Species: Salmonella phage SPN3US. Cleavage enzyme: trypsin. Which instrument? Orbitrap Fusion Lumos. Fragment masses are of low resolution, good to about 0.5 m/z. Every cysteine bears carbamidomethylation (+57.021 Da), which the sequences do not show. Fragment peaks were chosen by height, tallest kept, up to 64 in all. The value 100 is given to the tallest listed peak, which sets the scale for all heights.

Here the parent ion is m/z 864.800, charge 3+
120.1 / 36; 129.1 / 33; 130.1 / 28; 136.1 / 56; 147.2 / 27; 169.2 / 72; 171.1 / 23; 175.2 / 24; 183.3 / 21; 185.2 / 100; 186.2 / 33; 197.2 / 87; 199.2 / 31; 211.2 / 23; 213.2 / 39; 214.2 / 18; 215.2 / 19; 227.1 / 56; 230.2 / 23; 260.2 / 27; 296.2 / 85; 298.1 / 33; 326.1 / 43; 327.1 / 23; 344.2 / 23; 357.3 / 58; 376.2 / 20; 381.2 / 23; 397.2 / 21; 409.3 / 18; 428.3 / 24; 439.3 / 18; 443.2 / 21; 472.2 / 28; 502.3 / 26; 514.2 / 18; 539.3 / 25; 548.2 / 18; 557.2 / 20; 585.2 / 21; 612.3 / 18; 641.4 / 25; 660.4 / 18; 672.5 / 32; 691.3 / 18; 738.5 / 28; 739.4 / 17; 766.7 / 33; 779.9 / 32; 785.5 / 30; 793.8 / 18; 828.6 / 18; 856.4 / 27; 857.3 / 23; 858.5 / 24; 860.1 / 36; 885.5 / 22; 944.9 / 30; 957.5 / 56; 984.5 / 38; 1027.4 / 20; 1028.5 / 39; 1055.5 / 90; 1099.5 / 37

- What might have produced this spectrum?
  ERNVLESGVAPEVLAAGDISIDPLK - secure

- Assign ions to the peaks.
  y1 = 147.2, y2 = 260.2, y3 = 357.3, y4 = 472.2, y5 = 585.2, y6 = 672.5, y7 = 785.5, y9 = 957.5, y10 = 1028.5, y11 = 1099.5, b5 = 612.3, b8 = 885.5, b8++ = 443.2, b9 = 984.5, b10 = 1055.5, b12++ = 641.4, b13++ = 691.3, y1-H2O = 129.1, b14-H2O++ = 738.5

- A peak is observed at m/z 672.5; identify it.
  The ion observed at m/z 672.5 is y6. It represents the last 6 residues (SIDPLK), charge 1+.

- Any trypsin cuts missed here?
  1, after R2.